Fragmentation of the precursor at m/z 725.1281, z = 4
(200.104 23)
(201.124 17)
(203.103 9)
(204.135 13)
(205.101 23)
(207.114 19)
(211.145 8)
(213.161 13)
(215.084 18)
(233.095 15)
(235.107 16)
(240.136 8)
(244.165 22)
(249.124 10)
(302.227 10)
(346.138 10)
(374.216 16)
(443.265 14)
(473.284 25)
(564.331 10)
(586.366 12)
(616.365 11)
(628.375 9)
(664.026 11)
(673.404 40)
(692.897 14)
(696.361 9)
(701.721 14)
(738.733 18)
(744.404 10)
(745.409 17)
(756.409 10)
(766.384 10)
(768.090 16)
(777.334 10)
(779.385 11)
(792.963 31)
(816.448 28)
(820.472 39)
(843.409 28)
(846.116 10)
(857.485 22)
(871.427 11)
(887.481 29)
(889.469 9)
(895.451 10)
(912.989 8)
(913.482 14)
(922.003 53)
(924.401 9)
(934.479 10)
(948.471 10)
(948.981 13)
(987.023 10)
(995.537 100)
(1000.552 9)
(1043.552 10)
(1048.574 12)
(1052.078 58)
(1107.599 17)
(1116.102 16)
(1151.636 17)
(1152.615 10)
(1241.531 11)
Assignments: 628.38 is y6, 443.27 is y8++, 564.33 is y10++, 692.90 is y12++, 792.96 is y14++, 857.49 is y15++, 922.00 is y16++, 995.54 is y17++, 664.03 is y17+++, 1052.08 is y18++, 701.72 is y18+++, 1116.10 is y19++, 744.40 is y19+++, 1151.64 is y20++, 768.09 is y20+++, 846.12 is y22+++, 233.10 is b2, 912.99 is y16-H2O++, 913.48 is y16-NH3++, 987.02 is y17-NH3++, 1043.55 is y18-NH3++, 1107.60 is y19-NH3++, 215.08 is b2-H2O, 777.33 is b7-H2O, 205.10 is a2, 200.10 is internal AQ, 201.12 is internal SL, 207.11 is internal SF-CO, 213.16 is internal IV, 235.11 is internal SF
Proposed sequence: MTESFAQLFEESLKT(+27.99)IETRPGSIVR
Confidence: 0.65
Other possibilities: MTESFAQLFEES(+27.99)LKTIETRPGSIVR [0.10]; MTESFAQLFEESLK(+27.99)TIETRPGSIVR [0.10]
Measured neutral mass: 2896.483 Da

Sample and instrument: Proteolysis was carried out with trypsin. Peptides were fragmented with HCD and the spectra were recorded on Q Exactive HF.